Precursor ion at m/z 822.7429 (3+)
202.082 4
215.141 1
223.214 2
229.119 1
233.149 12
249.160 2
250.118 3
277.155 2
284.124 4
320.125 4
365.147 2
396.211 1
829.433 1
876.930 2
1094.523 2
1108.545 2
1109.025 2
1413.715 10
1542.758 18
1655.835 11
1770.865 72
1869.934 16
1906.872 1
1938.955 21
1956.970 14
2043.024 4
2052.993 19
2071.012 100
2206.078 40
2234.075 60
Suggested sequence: ERFEIARIPGEDEIDVSNYIT
P(correct): 90%
Precursor error: -0.2 ppm
Intensity explained: 97%
Precursor neutral mass: 2465.207 Da
Residues the ladder does not order: E1-D12, I20-T21
Fragment assignments: {"internal SN": 202.082, "y2-H2O": 215.141, "internal ID": 229.119, "y2": 233.149, "internal YI-CO": 249.160, "internal YI": 277.155, "internal PGE": 284.124, "internal SNY": 365.147, "y3": 396.211, "b15-H2O^2": 876.930, "b19-H2O^2": 1108.545, "b19-NH3^2": 1109.025, "b12": 1413.715, "b13": 1542.758, "b14": 1655.835, "b15": 1770.865, "b16": 1869.934, "b17-H2O": 1938.955, "b17": 1956.970, "a18": 2043.024, "b18-H2O": 2052.993, "b18": 2071.012, "a19": 2206.078, "b19": 2234.075}

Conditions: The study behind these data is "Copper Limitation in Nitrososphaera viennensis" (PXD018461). The sample under study is from Nitrososphaera viennensis EN76. Experimental condition: strain: EN76; material: cells; treatment: copper limitation (TETA chelator); time: 13 days; extract: TRIzol protein extract. Proteins were subjected to digestion with trypsin. The mass spectrometer used for acquisition was Q Exactive Plus. The software merged each recognised isotope cluster into one peak at charge 1.